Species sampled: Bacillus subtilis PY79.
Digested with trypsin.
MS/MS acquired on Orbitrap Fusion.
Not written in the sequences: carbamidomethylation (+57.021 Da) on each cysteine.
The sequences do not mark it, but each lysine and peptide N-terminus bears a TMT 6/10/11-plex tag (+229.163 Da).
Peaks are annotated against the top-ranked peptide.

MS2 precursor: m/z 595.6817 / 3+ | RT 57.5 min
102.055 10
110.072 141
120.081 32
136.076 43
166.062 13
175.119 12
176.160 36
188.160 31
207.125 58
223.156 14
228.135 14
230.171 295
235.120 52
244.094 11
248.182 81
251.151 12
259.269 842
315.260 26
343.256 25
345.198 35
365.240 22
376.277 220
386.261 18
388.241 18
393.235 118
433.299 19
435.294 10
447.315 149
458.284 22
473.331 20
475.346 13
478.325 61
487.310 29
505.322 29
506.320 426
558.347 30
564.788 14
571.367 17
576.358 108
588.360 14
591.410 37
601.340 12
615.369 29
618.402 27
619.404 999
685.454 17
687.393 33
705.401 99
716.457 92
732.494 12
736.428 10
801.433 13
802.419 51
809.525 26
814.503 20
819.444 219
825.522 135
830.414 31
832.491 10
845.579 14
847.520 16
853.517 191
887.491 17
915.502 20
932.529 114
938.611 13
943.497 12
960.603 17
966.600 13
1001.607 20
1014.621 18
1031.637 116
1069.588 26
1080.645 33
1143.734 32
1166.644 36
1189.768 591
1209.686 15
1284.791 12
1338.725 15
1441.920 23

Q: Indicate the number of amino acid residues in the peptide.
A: It has 11 residues.

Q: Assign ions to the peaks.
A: 376.277 (y(1)+), 447.315 (y(2)+), 576.358 (y(3)+), 705.401 (y(4)+), 819.444 (y(5)+), 932.529 (y(6)+), 1069.588 (y(7)+), 1166.644 (y(8)+), 393.235 (b(1)+), 506.320 (b(2)+), 619.404 (b(3)+), 716.457 (b(4)+), 853.517 (b(5)+), 966.600 (b(6)+), 1080.645 (b(7)+), 1209.686 (b(8)+), 1338.725 (b(9)+), 558.347 (y(3)-H2O+), 687.393 (y(4)-H2O+), 801.433 (y(5)-H2O+), 802.419 (y(5)-NH3+), 915.502 (y(6)-NH3+), 365.240 (a(1)+), 478.325 (a(2)+), 591.410 (a(3)+), 825.522 (a(5)+), 938.611 (a(6)+), 207.125 (int. PH-CO), 223.156 (int. HL-CO), 228.135 (int. LN), 235.120 (int. PH), 244.094 (int. NE), 251.151 (int. HL), 102.055 (E immonium), 110.072 (H immonium), 136.076 (Y immonium), 230.171 (intact tag)

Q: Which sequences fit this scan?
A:
#1 YILPHLNEEAK (confidence 99%)

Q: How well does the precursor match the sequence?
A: theoretical_mz=595.6819; error=-0.3 ppm.

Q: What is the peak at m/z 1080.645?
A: You are looking at b(7)+ at m/z 1080.645, which corresponds to the first 7 residues (YILPHLN), charge 1+.

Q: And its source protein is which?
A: Uncharacterized lipoprotein YfjD (yfjD, O31555), residues 150 to 160.